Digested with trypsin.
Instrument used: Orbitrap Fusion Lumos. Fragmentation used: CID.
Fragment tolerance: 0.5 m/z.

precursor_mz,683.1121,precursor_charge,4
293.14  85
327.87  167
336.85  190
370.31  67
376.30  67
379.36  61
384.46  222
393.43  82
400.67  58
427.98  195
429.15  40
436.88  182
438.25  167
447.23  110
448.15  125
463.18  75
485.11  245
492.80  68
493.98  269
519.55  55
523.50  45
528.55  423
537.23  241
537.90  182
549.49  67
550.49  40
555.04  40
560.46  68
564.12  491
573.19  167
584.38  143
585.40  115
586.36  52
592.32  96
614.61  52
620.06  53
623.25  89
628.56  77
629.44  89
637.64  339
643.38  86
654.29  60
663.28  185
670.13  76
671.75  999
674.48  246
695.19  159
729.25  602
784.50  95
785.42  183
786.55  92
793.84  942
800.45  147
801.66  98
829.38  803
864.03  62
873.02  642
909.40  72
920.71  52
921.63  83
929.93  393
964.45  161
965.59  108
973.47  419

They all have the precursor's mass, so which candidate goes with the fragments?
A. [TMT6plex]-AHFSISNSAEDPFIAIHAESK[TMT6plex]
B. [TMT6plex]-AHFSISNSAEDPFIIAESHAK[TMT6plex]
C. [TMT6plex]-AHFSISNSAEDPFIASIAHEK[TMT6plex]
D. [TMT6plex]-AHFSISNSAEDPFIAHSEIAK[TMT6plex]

A fits best. The matched b and y ions number 32 for A, 30 for B, 26 for C and 28 for D.

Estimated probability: 0.99
Peak annotations:
- y1, 376.30
- y2, 463.18
- y3, 592.32
- y4, 663.28
- y5, 800.45
- y5^2+, 400.67
- y7^2+, 492.80
- y8^2+, 549.49
- y10^2+, 671.75
- y11^2+, 729.25
- y12^2+, 793.84
- y13^2+, 829.38
- y15^2+, 929.93
- y16^2+, 973.47
- b2, 438.25
- b3^2+, 293.14
- b4^2+, 336.85
- b5, 785.42
- b5^2+, 393.43
- b6^2+, 436.88
- b7^2+, 493.98
- b8^2+, 537.23
- b10^2+, 637.64
- b11^2+, 695.19
- b4-H2O, 654.29
- b5 isotope, 786.55